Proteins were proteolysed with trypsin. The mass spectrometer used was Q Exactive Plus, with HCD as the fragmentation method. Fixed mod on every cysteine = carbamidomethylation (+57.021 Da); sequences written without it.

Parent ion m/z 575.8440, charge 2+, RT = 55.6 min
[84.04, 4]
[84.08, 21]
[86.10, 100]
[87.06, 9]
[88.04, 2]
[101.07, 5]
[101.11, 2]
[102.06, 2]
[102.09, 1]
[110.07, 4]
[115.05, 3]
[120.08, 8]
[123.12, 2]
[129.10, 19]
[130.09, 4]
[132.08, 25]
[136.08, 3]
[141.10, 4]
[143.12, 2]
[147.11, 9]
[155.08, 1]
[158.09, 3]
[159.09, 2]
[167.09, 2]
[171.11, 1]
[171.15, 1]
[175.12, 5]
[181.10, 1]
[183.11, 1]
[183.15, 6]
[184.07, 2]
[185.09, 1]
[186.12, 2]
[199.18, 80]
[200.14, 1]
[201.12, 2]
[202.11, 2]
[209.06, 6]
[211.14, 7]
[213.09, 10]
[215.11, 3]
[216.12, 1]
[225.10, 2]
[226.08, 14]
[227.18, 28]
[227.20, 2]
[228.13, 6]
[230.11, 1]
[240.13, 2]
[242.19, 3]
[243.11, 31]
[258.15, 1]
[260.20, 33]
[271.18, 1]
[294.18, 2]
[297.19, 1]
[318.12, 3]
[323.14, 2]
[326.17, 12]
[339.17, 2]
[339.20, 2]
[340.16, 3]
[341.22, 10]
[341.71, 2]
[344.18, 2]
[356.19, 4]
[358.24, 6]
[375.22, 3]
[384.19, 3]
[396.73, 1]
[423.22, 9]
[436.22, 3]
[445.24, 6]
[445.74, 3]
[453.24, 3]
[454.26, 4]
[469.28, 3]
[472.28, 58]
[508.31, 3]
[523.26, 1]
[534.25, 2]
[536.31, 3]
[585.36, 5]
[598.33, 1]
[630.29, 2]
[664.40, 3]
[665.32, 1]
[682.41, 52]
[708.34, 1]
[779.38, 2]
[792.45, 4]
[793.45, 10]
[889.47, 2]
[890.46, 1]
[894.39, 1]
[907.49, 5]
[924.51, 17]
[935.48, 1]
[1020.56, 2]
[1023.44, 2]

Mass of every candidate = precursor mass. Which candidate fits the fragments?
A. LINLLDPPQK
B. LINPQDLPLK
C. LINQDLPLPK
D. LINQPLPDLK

D = LINQPLPDLK.

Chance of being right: 0.99
Ions assigned:
147.11	y1
260.20	y2
375.22	y3
472.28	y4
585.36	y5
682.41	y6
341.71	y6(2+)
924.51	y8
227.18	b2
341.22	b3
469.28	b4
129.10	y1-H2O
130.09	y1-NH3
242.19	y2-H2O
454.26	y4-H2O
664.40	y6-H2O
793.45	y7-NH3
396.73	y7-H2O(2+)
907.49	y8-NH3
1020.56	y9-NH3
199.18	a2
183.15	int PL-CO
185.09	int PD-CO
200.14	int IN-CO
211.14	int PL
213.09	int PD
215.11	int NQ-CO
228.13	int IN
243.11	int NQ
326.17	int LPD
339.20	int QPL
340.16	int NQP
356.19	int INQ
423.22	int PLPD
453.24	int INQP
536.31	int PLPDL
84.04	Imm-Q-NH3
84.08	Imm-K-NH3
86.10	Imm-L/I
87.06	Imm-N
88.04	Imm-D
101.07	Imm-Q
101.11	Imm-K